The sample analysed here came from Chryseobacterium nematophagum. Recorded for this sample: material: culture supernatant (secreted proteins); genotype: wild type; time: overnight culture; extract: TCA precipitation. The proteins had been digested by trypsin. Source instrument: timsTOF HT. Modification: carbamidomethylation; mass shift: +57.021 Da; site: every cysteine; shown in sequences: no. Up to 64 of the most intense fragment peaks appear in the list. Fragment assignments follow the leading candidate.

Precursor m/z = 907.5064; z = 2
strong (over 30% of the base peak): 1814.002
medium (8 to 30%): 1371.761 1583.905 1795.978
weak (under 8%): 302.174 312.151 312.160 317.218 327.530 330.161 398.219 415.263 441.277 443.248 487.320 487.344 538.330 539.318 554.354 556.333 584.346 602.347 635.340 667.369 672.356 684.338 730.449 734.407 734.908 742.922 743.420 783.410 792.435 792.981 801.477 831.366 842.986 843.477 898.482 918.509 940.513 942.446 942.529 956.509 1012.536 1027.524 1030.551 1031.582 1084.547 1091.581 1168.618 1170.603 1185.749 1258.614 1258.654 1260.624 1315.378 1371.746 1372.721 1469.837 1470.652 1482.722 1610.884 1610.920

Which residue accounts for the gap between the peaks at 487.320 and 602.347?
Difference 115.027, in line with aspartate (D) (residue mass 115.027).

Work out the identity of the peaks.
302.174: a3 | 312.160: b3-H2O | 317.218: y3 | 330.161: b3 | 443.248: b4 | 487.320: y5 | 538.330: b5-H2O | 556.333: b5 | 584.346: y6-H2O | 602.347: y6 | 684.338: b13-NH3++ | 730.449: y7 | 734.407: y14-NH3++ | 734.908: y14-NH3++ isotope | 742.922: y14++ | 743.420: y14++ isotope | 801.477: y8 | 842.986: y16++ | 898.482: b8 | 1012.536: y10-H2O | 1030.551: y10 | 1084.547: b10 | 1258.654: y12 | 1371.746: y13 | 1583.905: y15 | 1610.884: b15

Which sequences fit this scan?
ETVILDLNDAKDGLIGK (0.99)